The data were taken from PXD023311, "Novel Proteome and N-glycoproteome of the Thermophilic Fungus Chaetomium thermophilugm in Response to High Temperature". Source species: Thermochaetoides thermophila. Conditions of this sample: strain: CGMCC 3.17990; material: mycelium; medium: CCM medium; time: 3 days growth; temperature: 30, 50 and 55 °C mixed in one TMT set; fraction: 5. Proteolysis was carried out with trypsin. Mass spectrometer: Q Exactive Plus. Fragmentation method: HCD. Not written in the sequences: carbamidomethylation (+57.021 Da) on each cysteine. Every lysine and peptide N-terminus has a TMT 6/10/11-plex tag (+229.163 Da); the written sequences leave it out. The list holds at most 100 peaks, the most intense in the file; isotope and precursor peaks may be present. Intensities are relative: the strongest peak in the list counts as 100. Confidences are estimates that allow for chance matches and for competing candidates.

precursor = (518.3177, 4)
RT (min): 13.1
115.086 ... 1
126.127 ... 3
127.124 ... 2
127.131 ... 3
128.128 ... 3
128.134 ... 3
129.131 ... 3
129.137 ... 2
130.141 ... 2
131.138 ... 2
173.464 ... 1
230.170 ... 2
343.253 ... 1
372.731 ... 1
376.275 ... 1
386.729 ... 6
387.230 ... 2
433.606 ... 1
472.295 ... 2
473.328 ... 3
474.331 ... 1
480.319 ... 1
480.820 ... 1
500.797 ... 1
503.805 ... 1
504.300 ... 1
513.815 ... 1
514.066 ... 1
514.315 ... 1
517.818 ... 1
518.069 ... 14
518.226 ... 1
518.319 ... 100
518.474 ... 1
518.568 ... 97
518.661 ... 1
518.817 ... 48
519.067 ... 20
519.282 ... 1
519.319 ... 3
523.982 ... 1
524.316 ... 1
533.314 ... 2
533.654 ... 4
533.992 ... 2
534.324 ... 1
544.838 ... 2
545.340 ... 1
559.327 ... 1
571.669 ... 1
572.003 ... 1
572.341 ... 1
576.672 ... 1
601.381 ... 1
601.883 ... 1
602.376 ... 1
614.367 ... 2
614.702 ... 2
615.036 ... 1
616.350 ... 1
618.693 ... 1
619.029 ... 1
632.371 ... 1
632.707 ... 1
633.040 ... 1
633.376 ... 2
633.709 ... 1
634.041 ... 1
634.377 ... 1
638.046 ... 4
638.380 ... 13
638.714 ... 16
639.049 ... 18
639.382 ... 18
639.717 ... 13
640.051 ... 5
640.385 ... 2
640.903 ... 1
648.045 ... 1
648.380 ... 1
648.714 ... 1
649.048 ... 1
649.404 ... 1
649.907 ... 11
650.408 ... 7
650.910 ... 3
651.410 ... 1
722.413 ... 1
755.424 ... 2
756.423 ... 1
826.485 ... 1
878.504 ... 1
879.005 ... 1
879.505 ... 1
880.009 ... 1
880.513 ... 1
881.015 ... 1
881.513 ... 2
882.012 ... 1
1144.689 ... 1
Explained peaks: [(376.275, "y1 +K"), (473.328, "y2 +P"), (602.376, "y3 +E"), (480.319, "y4^2+ +K"), (544.838, "y5^2+ +E"), (601.381, "y6^2+ +L"), (649.907, "y7^2+ +P"), (433.606, "y7^3+"), (533.654, "y10^3+ +SGR"), (576.672, "y11^3+ +E"), (343.253, "b1 +L"), (472.295, "b2 +E"), (559.327, "b3 +S"), (616.350, "b4 +G"), (386.729, "b5^2+ +R"), (533.314, "b10^3+"), (640.903, "y7-18^2+"), (755.424, "b5-17"), (513.815, "precursor-18^4+"), (514.066, "precursor-17^4+"), (518.319, "precursor^4+"), (826.485, "internal-PLEKE"), (230.170, "intact tag"), (126.127, "reporter ion"), (127.124, "reporter ion"), (127.131, "reporter ion"), (128.128, "reporter ion"), (128.134, "reporter ion"), (129.131, "reporter ion"), (129.137, "reporter ion"), (130.141, "reporter ion"), (131.138, "reporter ion"), (387.230, "b5^2+ iso1"), (474.331, "y2 iso1"), (480.820, "y4^2+ iso1"), (514.315, "precursor-17^4+ iso1"), (518.568, "precursor^4+ iso1"), (518.817, "precursor^4+ iso2"), (519.067, "precursor^4+ iso3"), (533.992, "y10^3+ iso1"), (534.324, "y10^3+ iso2"), (545.340, "y5^2+ iso1"), (601.883, "y6^2+ iso1"), (650.408, "y7^2+ iso1"), (650.910, "y7^2+ iso2"), (651.410, "y7^2+ iso3"), (756.423, "b5-17 iso1")]
Best match: LESGRPLEKEPK
P(correct): 99%
PTMs: only the fixed ones; Chemical formula: C84[13C]12H163N20[15N]3O26; Error: -1.8 ppm; Bonds covered: 11 of 11; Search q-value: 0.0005; Organism: Chaetomium thermophilum; Measured neutral mass: 2069.242 Da; Residues whose order the peaks leave open: none